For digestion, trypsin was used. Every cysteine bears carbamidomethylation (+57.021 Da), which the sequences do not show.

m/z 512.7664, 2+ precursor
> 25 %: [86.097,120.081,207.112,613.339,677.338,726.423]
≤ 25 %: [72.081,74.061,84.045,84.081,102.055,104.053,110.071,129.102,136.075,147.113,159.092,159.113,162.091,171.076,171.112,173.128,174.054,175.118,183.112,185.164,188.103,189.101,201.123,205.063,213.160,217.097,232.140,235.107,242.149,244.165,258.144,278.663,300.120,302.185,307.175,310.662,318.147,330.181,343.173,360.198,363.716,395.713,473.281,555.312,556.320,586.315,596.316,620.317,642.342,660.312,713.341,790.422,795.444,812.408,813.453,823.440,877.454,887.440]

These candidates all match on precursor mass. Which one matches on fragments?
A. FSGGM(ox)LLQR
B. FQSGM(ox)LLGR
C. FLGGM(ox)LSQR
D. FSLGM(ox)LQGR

The answer is D. Matched b and y fragment ions: 5 for A, 3 for B, 2 for C and 11 for D.

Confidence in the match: 0.99
Ion assignments:
84.045,Imm-Q-17
86.097,Imm-L/I
104.053,Imm-M
120.081,Imm-F
171.112,internal LG
173.128,internal SL-28
175.118,y1
183.112,internal SL-18
201.123,internal SL
205.063,internal GM(ox)
207.112,a2
217.097,b2-18
232.140,y2
235.107,b2
242.149,internal LQ
258.144,internal SLG
278.663,y5-64^2
310.662,y5^2
318.147,internal LGM(ox)
330.181,b3-18
343.173,y3-17
360.198,y3
363.716,y7-64^2
395.713,y7^2
473.281,y4
556.320,y5-64
613.339,y6-64
620.317,y5
660.312,y6-17
677.338,y6
726.423,y7-64
790.422,y7
813.453,y8-64
877.454,y8